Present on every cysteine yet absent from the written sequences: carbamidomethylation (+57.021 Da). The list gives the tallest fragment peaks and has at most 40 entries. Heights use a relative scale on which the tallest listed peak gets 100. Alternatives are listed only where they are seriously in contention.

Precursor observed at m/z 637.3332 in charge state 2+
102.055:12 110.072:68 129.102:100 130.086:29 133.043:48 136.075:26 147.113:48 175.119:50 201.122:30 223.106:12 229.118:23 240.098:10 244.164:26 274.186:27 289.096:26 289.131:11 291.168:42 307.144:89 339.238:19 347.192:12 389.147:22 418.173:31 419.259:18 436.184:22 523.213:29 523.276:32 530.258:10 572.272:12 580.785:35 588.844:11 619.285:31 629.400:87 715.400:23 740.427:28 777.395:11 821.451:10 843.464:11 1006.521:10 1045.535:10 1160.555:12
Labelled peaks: 147.113 y1 +K | 291.168 y3 +GS | 419.259 y4 +K | 629.400 y6 +PL | 1045.535 y9 +CQQ | 523.276 y9++ | 1160.555 y10 +D | 580.785 y10++ | 229.118 b2 +ID | 389.147 b3 +C | 129.102 y1-H2O | 130.086 y1-NH3 | 740.427 y7-NH3 | 572.272 y10-NH3++ | 201.122 a2 | 339.238 int(PLK) | 133.043 C(cam) immonium
Likeliest peptide: IDCQQPLKGSK (firm)
Modifications: only the fixed ones
Theoretical neutral mass: 1272.6496 Da
Mass error: +1.7 ppm
Cleavages seen: 7 of 10
Source protein: Fibrous sheath-interacting protein 2 (FSIP2, Q5CZC0)
Observed mass: 1272.652 Da

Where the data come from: The sample material stems from Homo sapiens. Recorded for this sample: material: ejaculated spermatozoa. Peptides were produced with trypsin as the protease. The data were collected using HCD fragmentation.